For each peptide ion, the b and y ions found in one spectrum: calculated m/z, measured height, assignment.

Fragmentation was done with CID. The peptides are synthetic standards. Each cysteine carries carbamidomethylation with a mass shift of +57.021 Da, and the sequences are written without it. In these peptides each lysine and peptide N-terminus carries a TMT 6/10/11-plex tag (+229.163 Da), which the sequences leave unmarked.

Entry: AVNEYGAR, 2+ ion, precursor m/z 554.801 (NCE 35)
175.119  12 "y1",
246.156  2 "y2",
301.207  17 "b1",
303.178  10 "y3",
355.167  11 "y6²⁺",
400.276  14 "b2",
466.241  100 "y4",
514.319  17 "b3",
595.283  9 "y5",
643.361  88 "b4",
709.326  12 "y6",
806.425  30 "b5",
808.395  15 "y7",
863.446  15 "b6",
934.483  26 "b7"

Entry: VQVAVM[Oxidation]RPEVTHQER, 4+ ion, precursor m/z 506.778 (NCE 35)
175.119  11 "y1",
285.143  33 "y4²⁺",
329.239  11 "b1",
335.667  22 "y5²⁺",
385.201  22 "y6²⁺",
432.220  56 "y3",
433.547  22 "y10³⁺",
457.297  78 "b2",
490.249  33 "y12³⁺",
498.249  22 "y8²⁺",
531.631  11 "b12³⁺",
556.366  56 "b3",
569.279  44 "y4",
574.317  11 "b13³⁺",
617.331  33 "b14³⁺",
627.403  22 "b4",
628.355  67 "b9²⁺",
649.817  56 "y10²⁺",
670.327  11 "y5",
677.889  44 "b10²⁺",
699.351  100 "y11²⁺",
728.413  44 "b11²⁺",
734.870  56 "y12²⁺",
784.404  11 "y13²⁺"

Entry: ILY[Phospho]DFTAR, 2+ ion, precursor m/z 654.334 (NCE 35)
246.156  7 "y2",
343.254  17 "b1",
347.204  5 "y3",
456.338  8 "b2",
483.210  1 "y7²⁺",
494.272  81 "y4",
609.299  3 "y5",
699.368  5 "b3",
814.395  100 "b4",
852.329  6 "y6",
961.463  12 "b5",
965.413  26 "y7",
1062.511  5 "b6",
1133.548  11 "b7"

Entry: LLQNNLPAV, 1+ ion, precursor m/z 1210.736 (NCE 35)
456.338  3 "b2",
584.397  5 "b3",
698.440  5 "b4",
812.483  36 "b5",
925.567  100 "b6",
1022.620  2 "b7",
1093.657  14 "b8"

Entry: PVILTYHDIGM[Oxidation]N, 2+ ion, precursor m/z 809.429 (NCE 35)
280.096  1 "y2",
337.118  2 "y3",
426.291  5 "b2",
433.179  3 "y7²⁺",
450.202  4 "y4",
527.318  8 "b7²⁺",
539.375  8 "b3",
540.245  2 "y9²⁺",
565.229  3 "y5",
584.832  100 "b8²⁺",
641.374  49 "b9²⁺",
652.460  12 "b4",
669.885  46 "b10²⁺",
702.288  8 "y6",
743.402  42 "b11²⁺",
753.507  13 "b5",
865.351  3 "y7",
916.570  14 "b6",
966.399  4 "y8",
1053.629  15 "b7",
1079.483  3 "y9",
1168.656  17 "b8",
1192.567  2 "y10",
1281.740  7 "b9",
1338.762  2 "b10"

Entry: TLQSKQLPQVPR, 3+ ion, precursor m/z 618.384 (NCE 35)
175.119  2 "y1",
272.172  12 "y2",
331.218  12 "b1",
371.240  3 "y3",
444.302  10 "b2",
499.299  4 "y4",
508.829  34 "b5²⁺",
572.361  90 "b3",
596.352  68 "y5",
597.880  36 "y8²⁺",
629.400  76 "b7²⁺",
641.396  22 "y9²⁺",
659.393  5 "b4",
677.927  5 "b8²⁺",
705.425  23 "y10²⁺",
709.436  15 "y6",
741.956  100 "b9²⁺",
761.967  46 "y11²⁺",
791.490  52 "b10²⁺",
837.494  13 "y7",
840.016  26 "b11²⁺",
1016.650  1 "b5",
1144.709  1 "b6",
1257.793  5 "b7",
1281.784  1 "y9"

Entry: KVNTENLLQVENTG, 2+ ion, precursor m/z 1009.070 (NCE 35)
519.241  1 "y5",
587.428  7 "b1",
629.382  31 "b7²⁺",
647.299  3 "y6",
685.924  34 "b8²⁺",
686.497  23 "b2",
749.953  100 "b9²⁺",
760.384  2 "y7",
799.488  81 "b10²⁺",
800.539  8 "b3",
864.009  95 "b11²⁺",
873.468  1 "y8",
901.587  3 "b4",
921.030  42 "b12²⁺",
971.554  43 "b13²⁺",
987.511  2 "y9",
1030.630  12 "b5",
1144.673  10 "b6",
1257.757  23 "b7",
1370.841  39 "b8",
1498.899  20 "b9",
1597.968  10 "b10",
1727.010  3 "b11"

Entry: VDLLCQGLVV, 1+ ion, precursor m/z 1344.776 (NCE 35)
444.266  8 "b2",
557.350  6 "b3",
670.434  12 "b4",
830.464  9 "b5",
958.523  18 "b6",
1015.544  21 "b7",
1128.628  70 "b8",
1227.697  100 "b9"